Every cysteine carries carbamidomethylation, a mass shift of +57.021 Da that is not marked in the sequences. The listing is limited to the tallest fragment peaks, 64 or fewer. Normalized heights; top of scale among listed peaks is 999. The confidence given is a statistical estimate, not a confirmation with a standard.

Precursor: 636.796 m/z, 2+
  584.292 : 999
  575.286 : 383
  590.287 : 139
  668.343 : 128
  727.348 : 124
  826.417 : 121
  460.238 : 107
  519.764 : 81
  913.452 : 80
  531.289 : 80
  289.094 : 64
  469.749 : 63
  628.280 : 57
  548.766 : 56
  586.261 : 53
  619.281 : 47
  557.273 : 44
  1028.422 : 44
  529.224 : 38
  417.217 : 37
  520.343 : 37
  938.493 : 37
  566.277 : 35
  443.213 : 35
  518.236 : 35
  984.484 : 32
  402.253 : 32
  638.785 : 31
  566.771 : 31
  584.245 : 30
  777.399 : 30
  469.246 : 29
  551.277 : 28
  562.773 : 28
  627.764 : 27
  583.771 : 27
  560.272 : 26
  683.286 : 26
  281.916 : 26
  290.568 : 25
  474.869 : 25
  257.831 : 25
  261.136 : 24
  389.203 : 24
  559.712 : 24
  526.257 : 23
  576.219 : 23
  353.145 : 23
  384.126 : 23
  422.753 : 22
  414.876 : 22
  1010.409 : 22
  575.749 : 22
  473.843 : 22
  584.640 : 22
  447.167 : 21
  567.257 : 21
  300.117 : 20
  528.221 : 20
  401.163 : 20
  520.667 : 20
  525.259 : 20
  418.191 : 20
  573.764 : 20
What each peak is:
* 590.29 = y6
* 727.35 = y7 +H
* 826.42 = y8 +V
* 913.45 = y9 +S
* 984.48 = y10 +A
* 289.09 = b2 +CQ
* 447.17 = b4 +AS
* 683.29 = b6 +VH
* 528.22 = b5-H2O
* 1010.41 = b10-NH3
* 628.28 = p-NH3(2+)
Sequences that fit:
  CQASVHGASEAR | 0.90
Chemical formula: C49H81N19O19S; Monoisotopic mass: 1271.5677 Da; Backbone bonds with an ion: 5 of 11; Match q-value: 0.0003; Protein match: Protein O-linked-mannose beta-1,4-N-acetylglucosaminyltransferase 2 (POMGNT2, Q8NAT1); Residues: 490-501; Species: Homo sapiens; Neutral mass: 1271.577 Da; Order not shown by the fragments: C1-Q2, G7-R12

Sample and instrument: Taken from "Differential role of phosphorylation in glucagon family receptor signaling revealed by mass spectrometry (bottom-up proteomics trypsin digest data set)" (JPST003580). The sample originates from Homo sapiens. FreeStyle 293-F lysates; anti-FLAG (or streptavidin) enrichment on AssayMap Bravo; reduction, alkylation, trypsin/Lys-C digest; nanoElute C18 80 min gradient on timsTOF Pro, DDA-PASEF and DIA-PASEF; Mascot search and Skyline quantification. Sample details: strain: FreeStyle 293-F; material: cells; treatment: biotinylated GCGR agonist; dose: 1 µM; time: 10 min. The protein sample was treated with trypsin for digestion.